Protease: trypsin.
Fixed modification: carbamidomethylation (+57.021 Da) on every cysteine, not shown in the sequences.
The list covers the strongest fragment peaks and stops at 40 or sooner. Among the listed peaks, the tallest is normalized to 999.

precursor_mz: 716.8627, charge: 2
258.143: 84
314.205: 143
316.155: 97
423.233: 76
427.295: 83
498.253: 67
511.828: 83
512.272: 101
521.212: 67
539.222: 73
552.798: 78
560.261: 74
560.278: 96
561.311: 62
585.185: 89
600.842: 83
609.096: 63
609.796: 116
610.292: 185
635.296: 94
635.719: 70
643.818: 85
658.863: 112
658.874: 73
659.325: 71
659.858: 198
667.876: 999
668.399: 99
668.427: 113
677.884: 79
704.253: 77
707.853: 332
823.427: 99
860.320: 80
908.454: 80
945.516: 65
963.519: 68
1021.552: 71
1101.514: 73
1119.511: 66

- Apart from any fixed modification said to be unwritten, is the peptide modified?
  Yes. To report: phosphorylation on S9.

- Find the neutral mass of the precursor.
  Neutral mass: 1431.711 Da; formula: (m/z − 1.00728) × 2.

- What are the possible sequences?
  TLVLSDKHS(+79.97)PQK
Estimated probability: 0.98

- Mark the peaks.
  prec-H3PO4++	667.876
prec-H2O++	707.853
b(3)	314.205
y(10)++	609.796
b(11)-NH3++	635.296
b(11)++	643.818
y(2)-NH3	258.143
b(4)	427.295
y(8)-H3PO4	908.454
y(9)++	560.261
y(4)	539.222
y(9)-H2O	1101.514
y(9)-H3PO4	1021.552
b(9)-H3PO4	963.519
y(4)-H2O	521.212
y(9)	1119.511